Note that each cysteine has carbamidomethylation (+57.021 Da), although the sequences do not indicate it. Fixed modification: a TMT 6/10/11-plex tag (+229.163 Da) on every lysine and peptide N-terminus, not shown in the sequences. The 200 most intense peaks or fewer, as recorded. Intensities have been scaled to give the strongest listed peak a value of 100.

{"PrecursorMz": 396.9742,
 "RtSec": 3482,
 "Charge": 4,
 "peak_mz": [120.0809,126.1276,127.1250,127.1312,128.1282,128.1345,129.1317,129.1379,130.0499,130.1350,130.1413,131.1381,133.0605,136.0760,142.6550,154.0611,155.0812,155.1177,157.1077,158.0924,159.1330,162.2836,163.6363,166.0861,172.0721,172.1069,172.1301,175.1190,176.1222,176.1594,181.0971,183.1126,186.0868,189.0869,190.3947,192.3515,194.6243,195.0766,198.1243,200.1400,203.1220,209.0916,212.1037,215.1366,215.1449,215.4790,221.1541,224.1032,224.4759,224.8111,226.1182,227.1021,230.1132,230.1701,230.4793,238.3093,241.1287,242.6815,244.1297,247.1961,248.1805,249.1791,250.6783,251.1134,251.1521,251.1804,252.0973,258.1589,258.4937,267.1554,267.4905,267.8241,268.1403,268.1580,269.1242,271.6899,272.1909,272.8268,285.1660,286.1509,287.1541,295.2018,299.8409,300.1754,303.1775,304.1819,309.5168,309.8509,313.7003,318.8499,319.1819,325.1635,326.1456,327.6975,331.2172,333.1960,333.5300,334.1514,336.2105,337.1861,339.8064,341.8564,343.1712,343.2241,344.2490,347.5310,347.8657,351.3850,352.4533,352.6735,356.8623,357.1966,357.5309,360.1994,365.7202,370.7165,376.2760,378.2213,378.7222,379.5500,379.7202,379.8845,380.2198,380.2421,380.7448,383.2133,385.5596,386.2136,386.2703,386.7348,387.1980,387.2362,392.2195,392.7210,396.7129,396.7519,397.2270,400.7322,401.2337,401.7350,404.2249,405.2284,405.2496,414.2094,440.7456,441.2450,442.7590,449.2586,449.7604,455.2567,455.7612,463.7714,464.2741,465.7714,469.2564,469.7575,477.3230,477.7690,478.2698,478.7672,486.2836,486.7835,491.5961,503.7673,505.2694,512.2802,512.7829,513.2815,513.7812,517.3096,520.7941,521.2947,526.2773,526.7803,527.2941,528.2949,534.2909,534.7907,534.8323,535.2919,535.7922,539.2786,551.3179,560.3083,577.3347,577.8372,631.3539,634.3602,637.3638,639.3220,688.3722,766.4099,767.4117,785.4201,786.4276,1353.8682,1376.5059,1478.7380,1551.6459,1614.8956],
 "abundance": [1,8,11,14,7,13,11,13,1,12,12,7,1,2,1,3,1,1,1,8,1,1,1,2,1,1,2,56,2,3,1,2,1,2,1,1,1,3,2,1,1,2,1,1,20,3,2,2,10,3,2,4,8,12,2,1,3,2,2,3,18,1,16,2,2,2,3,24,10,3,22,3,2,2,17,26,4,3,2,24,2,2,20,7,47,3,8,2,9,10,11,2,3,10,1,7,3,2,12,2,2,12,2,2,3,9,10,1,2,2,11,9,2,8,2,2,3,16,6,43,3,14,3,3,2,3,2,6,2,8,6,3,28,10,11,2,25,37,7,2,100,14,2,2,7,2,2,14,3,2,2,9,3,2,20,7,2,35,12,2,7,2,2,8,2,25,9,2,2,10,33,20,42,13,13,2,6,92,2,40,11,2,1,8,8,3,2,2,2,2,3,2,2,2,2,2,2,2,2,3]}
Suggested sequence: RREEPGNITQR (confidence 99%)
Mods: only the fixed ones | Chemical formula: C62[13C]4H114N23[15N]O21 | Calculated monoisotopic mass: 1583.8695 Da | Mass error: -1.1 ppm | Bonds covered: 10 of 10 | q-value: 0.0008 | From protein: Spectrin alpha chain, erythrocytic 1 (SPTA1, P02549) | Location: 1046-1056
Fragment matches:
y3 404.2249
b7(2+) 534.7907
y1 175.1190
y2 303.1775
b7-NH3(2+) 526.2773
b7(2+)+i 535.2919
b4(2+) 400.7322
b6(2+) 477.7690
b4-NH3(2+) 392.2195
b2(2+) 271.6899
y2-NH3 286.1509
b4(3+) 267.4905
b5(3+) 299.8409
b6-NH3(2+) 469.2564
int. PGN 269.1242
tag reporter 127.1312
y3+i 405.2284
b5(2+) 449.2586
tag reporter 129.1379
tag reporter 128.1345
b7-NH3(2+)+i 526.7803
b3(2+) 336.2105
tag reporter 130.1350
b6(2+)+i 478.2698
tag reporter 130.1413
cleaved tag 230.1701
b7(3+) 356.8623
tag reporter 129.1317
b6(3+)+i 319.1819
tag reporter 127.1250
b7(2+)+2i 535.7922
y4 517.3096
b3-NH3(2+) 327.6975
b4-NH3(2+)+i 392.7210
b3(3+) 224.4759
b6(3+) 318.8499
b7(3+)+i 357.1966
y1-NH3 158.0924
tag reporter 126.1276
int. TQ 230.1132
b6-NH3(2+)+i 469.7575
b4(2+)+i 401.2337
b5-NH3(2+) 440.7456
tag reporter 131.1381
tag reporter 128.1282
b5(3+)+i 300.1754
y3-H2O 386.2136
y3-NH3 387.1980
int. EP 227.1021
b2(2+)+i 272.1909
b4(3+)+i 267.8241
y2+i 304.1819
b3(3+)+i 224.8111
b5(2+)+i 449.7604
y6 688.3722
y2-H2O 285.1660
b5-NH3(2+)+i 441.2450
y7 785.4201
y5 631.3539
b6(2+)+2i 478.7672
int. EP-H2O 209.0916
b1 386.2703
b7(3+)+2i 357.5309
y1+i 176.1222
y2-NH3+i 287.1541
b4(2+)+2i 401.7350
b4(3+)+2i 268.1580
int. TQ-H2O 212.1037
int. GN 172.0721
int. PG 155.0812
y1-H2O 157.1077

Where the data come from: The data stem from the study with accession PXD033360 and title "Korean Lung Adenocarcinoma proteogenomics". The sample comes from Homo sapiens. Sample conditions: material: lung tissue; clinical group: never-smoker lung adenocarcinoma without EGFR or ALK alteration; extract: tryptic peptides, high-pH reversed-phase fraction, global proteome; fraction: 10. Digestion of the proteins employed trypsin. Note that the data were acquired on Q Exactive with HCD fragmentation.